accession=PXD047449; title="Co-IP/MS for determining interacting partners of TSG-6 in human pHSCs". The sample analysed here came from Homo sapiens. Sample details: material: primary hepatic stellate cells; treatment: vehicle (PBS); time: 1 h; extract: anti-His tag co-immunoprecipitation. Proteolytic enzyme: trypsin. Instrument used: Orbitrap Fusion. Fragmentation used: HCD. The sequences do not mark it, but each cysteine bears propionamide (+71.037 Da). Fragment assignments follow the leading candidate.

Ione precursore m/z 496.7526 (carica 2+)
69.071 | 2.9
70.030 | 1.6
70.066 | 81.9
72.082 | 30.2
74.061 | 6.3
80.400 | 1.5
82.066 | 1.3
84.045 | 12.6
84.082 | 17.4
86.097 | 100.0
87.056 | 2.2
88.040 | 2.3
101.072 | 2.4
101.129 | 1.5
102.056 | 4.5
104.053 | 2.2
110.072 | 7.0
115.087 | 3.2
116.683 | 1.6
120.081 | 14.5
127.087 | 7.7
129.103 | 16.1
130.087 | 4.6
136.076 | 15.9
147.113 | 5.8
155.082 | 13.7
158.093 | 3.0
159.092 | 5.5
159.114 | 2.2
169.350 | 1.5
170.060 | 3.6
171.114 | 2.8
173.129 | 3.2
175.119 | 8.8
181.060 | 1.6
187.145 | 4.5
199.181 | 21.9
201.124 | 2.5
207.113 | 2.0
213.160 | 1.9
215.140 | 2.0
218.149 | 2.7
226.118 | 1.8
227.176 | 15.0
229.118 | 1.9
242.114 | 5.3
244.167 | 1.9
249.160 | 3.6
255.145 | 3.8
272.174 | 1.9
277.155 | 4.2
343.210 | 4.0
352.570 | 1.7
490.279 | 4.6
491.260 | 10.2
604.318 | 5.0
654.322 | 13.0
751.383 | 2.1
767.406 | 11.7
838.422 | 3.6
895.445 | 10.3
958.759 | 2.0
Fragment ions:
  70.066 Imm-P
  87.056 Imm-N
  120.081 Imm-F
  127.087 a2
  155.082 b2
  158.093 y1-17
  175.119 y1
  242.114 b3
  255.145 y2-17
  272.174 y2
  343.210 y3
  490.279 y4
  604.318 y5
  751.383 y6
  838.422 y7
  895.445 y8
Candidate: PGSFNFAPR
P(correct): 99%
PTMs: none
Molecular formula: C46H65N13O12
Monoisotopic mass: 991.4876 Da
Precursor error: +3.1 ppm
Bonds covered: 8 of 8
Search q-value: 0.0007
Protein: Supervillin (SVIL, O95425)
Location: 1994-2002
Cleavage: one end was not made by the enzyme